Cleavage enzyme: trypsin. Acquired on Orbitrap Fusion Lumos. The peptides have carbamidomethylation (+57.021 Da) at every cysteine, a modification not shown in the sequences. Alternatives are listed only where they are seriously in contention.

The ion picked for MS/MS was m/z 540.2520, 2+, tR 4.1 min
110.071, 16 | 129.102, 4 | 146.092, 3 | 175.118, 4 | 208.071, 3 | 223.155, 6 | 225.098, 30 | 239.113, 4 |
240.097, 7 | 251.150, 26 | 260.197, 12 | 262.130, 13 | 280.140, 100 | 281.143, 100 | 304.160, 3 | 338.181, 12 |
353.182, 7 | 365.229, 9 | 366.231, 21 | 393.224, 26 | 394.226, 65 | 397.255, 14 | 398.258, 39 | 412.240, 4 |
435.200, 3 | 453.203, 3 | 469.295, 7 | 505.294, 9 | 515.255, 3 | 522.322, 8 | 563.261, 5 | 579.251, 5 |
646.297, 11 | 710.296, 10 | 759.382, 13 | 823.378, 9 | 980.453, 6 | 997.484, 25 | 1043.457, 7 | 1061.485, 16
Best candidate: QQLM[+15.9949]QMER - high
PTMs: oxidation on M4
Formula: C42H74N14O15S2
Error: -0.5 ppm
Share of listed intensity explained: 12%
Backbone bonds with an ion: 6 of 7
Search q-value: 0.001
Precursor neutral mass: 1078.489 Da
Residues the ladder does not order: none
Ion assignments:
* 175.118 = y1
* 304.160 = y2
* 435.200 = y3
* 563.261 = y4
* 710.296 = y5
* 823.378 = y6
* 646.297 = y5-64
* 759.382 = y6-64
* 239.113 = b2-18
* 240.097 = b2-17
* 353.182 = b3-17